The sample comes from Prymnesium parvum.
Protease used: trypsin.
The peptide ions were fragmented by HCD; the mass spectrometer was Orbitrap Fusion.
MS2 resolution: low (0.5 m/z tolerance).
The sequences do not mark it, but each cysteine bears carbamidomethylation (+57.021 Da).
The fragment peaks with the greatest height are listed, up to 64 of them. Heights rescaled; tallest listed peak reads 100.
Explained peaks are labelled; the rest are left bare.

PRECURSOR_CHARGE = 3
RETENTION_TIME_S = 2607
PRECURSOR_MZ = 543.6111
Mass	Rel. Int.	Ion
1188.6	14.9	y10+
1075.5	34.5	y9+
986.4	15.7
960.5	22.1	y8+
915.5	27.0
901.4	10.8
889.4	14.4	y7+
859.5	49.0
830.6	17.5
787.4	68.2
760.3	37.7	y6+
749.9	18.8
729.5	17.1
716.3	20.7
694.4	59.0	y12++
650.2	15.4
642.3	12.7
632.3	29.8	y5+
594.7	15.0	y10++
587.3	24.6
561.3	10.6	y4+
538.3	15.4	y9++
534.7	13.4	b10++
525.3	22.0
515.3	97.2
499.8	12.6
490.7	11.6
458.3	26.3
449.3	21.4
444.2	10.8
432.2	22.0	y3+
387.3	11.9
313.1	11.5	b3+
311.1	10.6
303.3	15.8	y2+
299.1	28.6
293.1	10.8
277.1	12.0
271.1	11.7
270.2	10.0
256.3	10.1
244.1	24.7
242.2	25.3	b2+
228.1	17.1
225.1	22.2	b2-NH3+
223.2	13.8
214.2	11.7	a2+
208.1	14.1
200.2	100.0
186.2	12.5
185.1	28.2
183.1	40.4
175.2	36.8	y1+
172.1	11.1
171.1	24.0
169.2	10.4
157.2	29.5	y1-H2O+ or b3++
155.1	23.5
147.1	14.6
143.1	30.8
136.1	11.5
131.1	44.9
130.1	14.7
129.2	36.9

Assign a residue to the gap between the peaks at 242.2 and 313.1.
The spacing comes out at 70.9. That corresponds to alanine (A), residue mass 71.0.

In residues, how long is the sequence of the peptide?
Residues: 14.

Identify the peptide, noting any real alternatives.
LQAQLDAEKAEEQR
Assignment confidence: 0.99